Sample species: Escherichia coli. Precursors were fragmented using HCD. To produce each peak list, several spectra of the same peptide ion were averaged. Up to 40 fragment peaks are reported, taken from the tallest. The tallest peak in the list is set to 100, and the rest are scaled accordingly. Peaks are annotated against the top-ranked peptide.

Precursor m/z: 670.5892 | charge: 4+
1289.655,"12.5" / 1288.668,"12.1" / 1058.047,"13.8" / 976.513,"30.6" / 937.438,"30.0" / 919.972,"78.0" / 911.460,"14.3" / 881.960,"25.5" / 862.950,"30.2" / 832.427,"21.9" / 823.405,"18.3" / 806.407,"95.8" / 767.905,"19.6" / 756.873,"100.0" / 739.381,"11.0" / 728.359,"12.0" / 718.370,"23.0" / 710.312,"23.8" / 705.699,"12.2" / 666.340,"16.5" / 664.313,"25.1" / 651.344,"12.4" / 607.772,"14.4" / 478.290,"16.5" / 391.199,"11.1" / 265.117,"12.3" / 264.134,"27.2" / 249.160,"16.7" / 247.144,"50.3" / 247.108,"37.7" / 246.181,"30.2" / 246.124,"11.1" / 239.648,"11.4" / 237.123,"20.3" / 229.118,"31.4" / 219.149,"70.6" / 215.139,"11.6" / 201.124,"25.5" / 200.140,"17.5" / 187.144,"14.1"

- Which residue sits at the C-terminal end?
  R, that is, arginine.

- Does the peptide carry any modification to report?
  Yes. On the peptide: carbamidomethylation on C17.

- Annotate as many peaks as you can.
  TY-CO internal	237.123
y3 2+	239.648
TY-H2O internal	247.108
a2	264.134
TY internal	265.117
YIN internal	391.199
y3	478.290
y9 2+	607.772
y16 3+	651.344
y10 2+	664.313
y17 3+	705.699
b6-H2O	710.312
y11 2+	728.359
y18 3+	739.381
y12 2+	756.873
y13 2+	806.407
b7-H2O	823.405
y14 2+	862.950
y15-NH3 2+	911.460
y15 2+	919.972
b8-H2O	937.438
y16 2+	976.513
y17 2+	1058.047

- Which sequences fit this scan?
  1. QYATTYINIVGKLFNEC[+57.0215]ADFRR (near certain, 99%)